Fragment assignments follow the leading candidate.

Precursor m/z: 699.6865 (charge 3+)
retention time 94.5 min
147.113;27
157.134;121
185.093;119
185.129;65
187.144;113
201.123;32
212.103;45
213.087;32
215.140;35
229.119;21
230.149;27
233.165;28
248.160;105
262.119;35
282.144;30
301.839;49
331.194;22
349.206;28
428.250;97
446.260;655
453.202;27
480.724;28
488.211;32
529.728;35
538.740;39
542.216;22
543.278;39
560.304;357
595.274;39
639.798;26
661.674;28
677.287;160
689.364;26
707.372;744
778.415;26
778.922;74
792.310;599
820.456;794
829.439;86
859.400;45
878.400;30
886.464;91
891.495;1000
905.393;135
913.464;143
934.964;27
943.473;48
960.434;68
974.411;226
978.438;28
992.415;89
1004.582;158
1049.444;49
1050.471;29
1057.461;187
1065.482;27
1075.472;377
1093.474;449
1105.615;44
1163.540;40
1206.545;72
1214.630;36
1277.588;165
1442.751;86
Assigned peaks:
- 147.11: y1 +K
- 248.16: y2 +T
- 349.21: y3 +T
- 446.26: y4 +P
- 560.30: y5 +N
- 707.37: y6 +F
- 820.46: y7 +L
- 891.50: y8 +A
- 1004.58: y9 +L
- 1105.62: y10 +T
- 1442.75: y13 +D[Cation:Na]IS
- 778.42: y14^2+ +I
- 213.09: b2 +DP
- 542.22: b5 +NNT
- 792.31: b7 +ID[Cation:Na]
- 905.39: b8 +I
- 992.42: b9 +S
- 1093.47: b10 +T
- 1206.55: b11 +L
- 1277.59: b12 +A
- 230.15: y2-H2O
- 331.19: y3-H2O
- 428.25: y4-H2O
- 543.28: y5-NH3
- 689.36: y6-H2O
- 974.41: b9-H2O
- 1075.47: b10-H2O
- 185.09: a2
- 1065.48: a10
- 157.13: internal LA-CO
- 185.13: internal LA
- 187.14: internal TI-CO
- 201.12: internal IS
- 212.10: internal PN
- 215.14: internal TI
- 262.12: internal FN
- 677.29: internal PNNTID[Cation:Na]
Candidate sequences:
1. DPNNTIDISTLALFNPTTK with a sodium ion in place of a proton (+21.982 Da); the site is not settled - 0.90
Precursor neutral mass: 2096.038 Da

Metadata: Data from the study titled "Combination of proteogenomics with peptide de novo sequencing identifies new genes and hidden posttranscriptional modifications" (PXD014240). Species: Sordaria macrospora. Sample details: strain: R19027 (wild type); genotype: wild type; genome: PRJNA391581; material: mycelium; time: 7 days; medium: BMM liquid medium; method: trypsin digestion, pH 8. Proteins were cut into peptides with trypsin.